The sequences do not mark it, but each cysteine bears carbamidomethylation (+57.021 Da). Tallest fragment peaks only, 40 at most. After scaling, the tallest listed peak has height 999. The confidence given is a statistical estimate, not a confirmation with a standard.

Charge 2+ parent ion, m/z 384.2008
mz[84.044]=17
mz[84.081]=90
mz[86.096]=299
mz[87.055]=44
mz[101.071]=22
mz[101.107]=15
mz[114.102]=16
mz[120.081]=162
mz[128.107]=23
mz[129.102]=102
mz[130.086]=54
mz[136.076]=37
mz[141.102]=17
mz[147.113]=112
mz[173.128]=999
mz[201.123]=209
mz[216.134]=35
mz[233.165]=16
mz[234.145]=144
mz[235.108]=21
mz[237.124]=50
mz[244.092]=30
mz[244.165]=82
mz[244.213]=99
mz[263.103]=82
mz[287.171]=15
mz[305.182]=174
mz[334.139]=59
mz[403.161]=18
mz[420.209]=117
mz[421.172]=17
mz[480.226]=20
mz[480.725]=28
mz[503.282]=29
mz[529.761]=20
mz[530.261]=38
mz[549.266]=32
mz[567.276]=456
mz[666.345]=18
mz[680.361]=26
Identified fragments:
- 84.081: imm K-NH3
- 86.096: imm L/I
- 101.107: imm K
- 120.081: imm F
- 129.102: y1-H2O
- 130.086: y1-NH3
- 147.113: y1
- 173.128: a2
- 201.123: b2
- 216.134: y2-H2O
- 234.145: y2
- 235.108: internal FD-CO
- 263.103: internal FD
- 287.171: y3-H2O
- 305.182: y3
- 334.139: internal FDA
- 420.209: y4
- 421.172: internal FDAS
- 549.266: y5-H2O
- 567.276: y5
- 680.361: y6
Best hit: SLFDASK (prob. 99%)
Modified residues: none
Chemical formula: C34H54N8O12
Error: +1.2 ppm
Matched intensity: 84%
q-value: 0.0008
Protein: Phosphoglycerate kinase (EHI_188180, C4M192)
Precursor neutral mass: 766.387 Da
Order not fixed by the main ion series: none

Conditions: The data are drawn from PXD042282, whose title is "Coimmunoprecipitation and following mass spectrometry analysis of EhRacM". Sample: Entamoeba histolytica HM-1:IMSS. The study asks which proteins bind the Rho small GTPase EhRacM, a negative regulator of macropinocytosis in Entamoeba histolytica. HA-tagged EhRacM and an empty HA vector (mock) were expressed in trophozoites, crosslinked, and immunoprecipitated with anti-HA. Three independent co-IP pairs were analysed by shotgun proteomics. Conditions of this sample: strain: HM-1:IMSS; material: trophozoites; genotype: empty vector (pEhEx-HA mock); treatment: DSP crosslinking; medium: BIS medium; extract: anti-HA co-immunoprecipitation eluate. For digestion, trypsin was used. Data were collected on Orbitrap Fusion Lumos.